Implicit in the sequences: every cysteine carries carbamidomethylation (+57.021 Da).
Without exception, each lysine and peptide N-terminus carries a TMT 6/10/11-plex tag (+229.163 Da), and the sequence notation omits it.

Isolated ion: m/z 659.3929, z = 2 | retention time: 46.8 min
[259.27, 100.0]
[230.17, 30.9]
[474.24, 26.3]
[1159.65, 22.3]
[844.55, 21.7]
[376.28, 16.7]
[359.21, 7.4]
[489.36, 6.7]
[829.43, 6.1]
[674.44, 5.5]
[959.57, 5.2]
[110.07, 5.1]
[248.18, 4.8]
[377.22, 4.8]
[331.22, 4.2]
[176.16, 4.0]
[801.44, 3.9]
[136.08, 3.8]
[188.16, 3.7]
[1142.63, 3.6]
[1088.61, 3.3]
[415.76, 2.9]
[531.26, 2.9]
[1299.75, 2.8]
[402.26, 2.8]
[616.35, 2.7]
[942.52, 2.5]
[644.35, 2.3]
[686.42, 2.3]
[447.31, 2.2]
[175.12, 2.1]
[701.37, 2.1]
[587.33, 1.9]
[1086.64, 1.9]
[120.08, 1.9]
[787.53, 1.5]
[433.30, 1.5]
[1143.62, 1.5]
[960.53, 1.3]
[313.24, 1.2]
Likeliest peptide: EN(deam)GLGQLK
Certainty: near certain, 99%
Mods: deamidation on N2 | Chemical formula: C52[13C]8H102N12[15N]2O18 | Calculated mass: 1316.7706 Da | Mass error: +0.5 ppm | Backbone bonds with an ion: 7 of 7 | Source protein: Putative peroxiredoxin YkuU (ykuU, O34564)
Matched peaks: cleaved tag (230.17); a1 (331.22); b1 (359.21); y1 (376.28); b2 (474.24); y2 (489.36); b3 (531.26); a4 (616.35); b4 (644.35); y4 (674.44); b5 (701.37); y5 (787.53); a6 (801.44); b6 (829.43); y6 (844.55); b7 (942.52); y7 (959.57)

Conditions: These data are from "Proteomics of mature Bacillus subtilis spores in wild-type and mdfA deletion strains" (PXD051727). The sample was prepared from Bacillus subtilis PY79. The sample: strain: PY79; material: mature spores; extract: high pH reversed-phase peptide fraction; fraction: 2. Proteins were proteolysed with trypsin. The measurements were made on Orbitrap Fusion.